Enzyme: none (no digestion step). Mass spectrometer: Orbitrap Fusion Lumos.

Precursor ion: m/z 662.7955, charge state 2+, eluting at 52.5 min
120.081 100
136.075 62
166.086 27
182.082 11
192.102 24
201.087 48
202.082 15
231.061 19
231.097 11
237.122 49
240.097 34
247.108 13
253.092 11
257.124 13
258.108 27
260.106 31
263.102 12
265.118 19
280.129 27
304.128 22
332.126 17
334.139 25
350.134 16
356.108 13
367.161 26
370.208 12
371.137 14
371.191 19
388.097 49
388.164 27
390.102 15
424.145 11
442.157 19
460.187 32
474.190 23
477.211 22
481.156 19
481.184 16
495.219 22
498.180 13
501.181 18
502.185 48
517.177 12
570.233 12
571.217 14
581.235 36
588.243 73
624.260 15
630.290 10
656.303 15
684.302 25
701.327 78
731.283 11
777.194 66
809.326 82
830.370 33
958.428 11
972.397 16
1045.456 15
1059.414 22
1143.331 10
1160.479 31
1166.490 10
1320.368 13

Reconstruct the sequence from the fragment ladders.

The precursor is at m/z 662.7955, its charge is 2+, and its neutral mass is 1323.576 Da.

The y series goes from the C-terminus, and its starting value is water plus a proton (19.018):
y1 166.086: +147.068 = F
y2 280.129: +114.043 = N
y3 367.161: +87.032 = S
y4 495.219: +128.058 = Q
y5 624.260: +129.041 = E
Last y ion to MH+: 700.32 = residues not identified by this step

b series, N-terminal end first, starting from the mass of a proton (1.007):
b2 201.087: +200.080 = possibly A + E, or C + P
b3 332.126: +131.039 = M
b4 460.187: +128.061 = Q
b5 588.243: +128.056 = Q
b6 701.327: +113.084 = L/I
b7 830.370: +129.043 = E
b8 958.428: +128.058 = Q
b9 1045.456: +87.028 = S
Beyond the last b ion, up to the whole peptide (MH+, less water): 261.12 = possibly F + N

Reading, N- to C-terminus: {200.080}MQQLEQSNF (unresolved stretches are given as masses). Read L as L or I.

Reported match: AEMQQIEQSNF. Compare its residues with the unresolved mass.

200.080 Da is AE, whose residues add up to 200.080.
Calculated mass 1323.577 Da; observed 1323.576 Da.

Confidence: very strong, 99%
Fragment assignments: 120.081 [Imm-F], 701.327 [b6], 588.243 [b5], 201.087 [b2], 830.370 [b7], 460.187 [b4], 166.086 [y1], 280.129 [y2], 388.164 [internal MQQ], 367.161 [y3], 684.302 [b6-NH3], 304.128 [a3], 477.211 [y4-H2O], 495.219 [y4], 371.191 [internal QIE], 332.126 [b3], 350.134 [y3-NH3], 624.260 [y5], 1045.456 [b9], 571.217 [b5-NH3], 570.233 [b5-H2O], 263.102 [y2-NH3], 370.208 [internal QQI], 958.428 [b8]